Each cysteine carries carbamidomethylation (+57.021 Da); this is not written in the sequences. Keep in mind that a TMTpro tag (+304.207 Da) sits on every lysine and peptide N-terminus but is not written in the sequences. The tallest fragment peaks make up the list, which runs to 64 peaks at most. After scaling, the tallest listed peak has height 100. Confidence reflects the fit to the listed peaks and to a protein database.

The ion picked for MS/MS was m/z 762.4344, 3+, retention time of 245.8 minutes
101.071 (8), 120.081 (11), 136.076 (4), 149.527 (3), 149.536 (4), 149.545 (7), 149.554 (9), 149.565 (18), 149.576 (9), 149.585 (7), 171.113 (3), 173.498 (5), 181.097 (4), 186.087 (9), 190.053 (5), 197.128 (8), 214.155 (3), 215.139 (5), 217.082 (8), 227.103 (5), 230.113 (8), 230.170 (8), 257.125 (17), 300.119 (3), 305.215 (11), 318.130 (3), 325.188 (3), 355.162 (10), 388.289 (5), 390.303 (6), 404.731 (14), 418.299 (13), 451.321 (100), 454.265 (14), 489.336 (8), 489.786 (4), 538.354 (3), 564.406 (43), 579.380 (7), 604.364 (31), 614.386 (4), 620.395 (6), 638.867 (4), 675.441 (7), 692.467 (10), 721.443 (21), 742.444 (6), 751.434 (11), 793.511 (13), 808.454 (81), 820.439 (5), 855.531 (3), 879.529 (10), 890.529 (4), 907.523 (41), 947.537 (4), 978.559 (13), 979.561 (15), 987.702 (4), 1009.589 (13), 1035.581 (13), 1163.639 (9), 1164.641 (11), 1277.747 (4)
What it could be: {"LADFGVAGQLTDTQIK": 0.99}
Intensity explained: 72%
Bonds covered: 14 of 15
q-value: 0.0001
Order not fixed by the main ion series: T11-D12
Peaks accounted for: 451.321 = y1, 564.406 = y2, 692.467 = y3, 793.511 = y4, 1009.589 = y6, 418.299 = b1, 489.336 = b2, 604.364 = b3, 751.434 = b4, 808.454 = b5, 907.523 = b6, 978.559 = b7, 1035.581 = b8, 1163.639 = b9, 675.441 = y3-NH3, 890.529 = y5-H2O, 390.303 = a1, 879.529 = a6, 171.113 = int(VA), 186.087 = int(GQ), 197.128 = int(LT-H2O), 215.139 = int(LT), 217.082 = int(TD), 230.113 = int(TQ), 257.125 = int(AGQ), 300.119 = int(TDT-H2O), 318.130 = int(TDT), 101.071 = immonium Q, 120.081 = immonium F, 305.215 = cleaved tag, 979.561 = b7 isotope, 1164.641 = b9 isotope

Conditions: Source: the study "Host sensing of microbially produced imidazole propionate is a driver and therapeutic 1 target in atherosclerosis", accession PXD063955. Species of origin: Mus musculus. enzyme=trypsin. Acquisition: HCD on Orbitrap Fusion.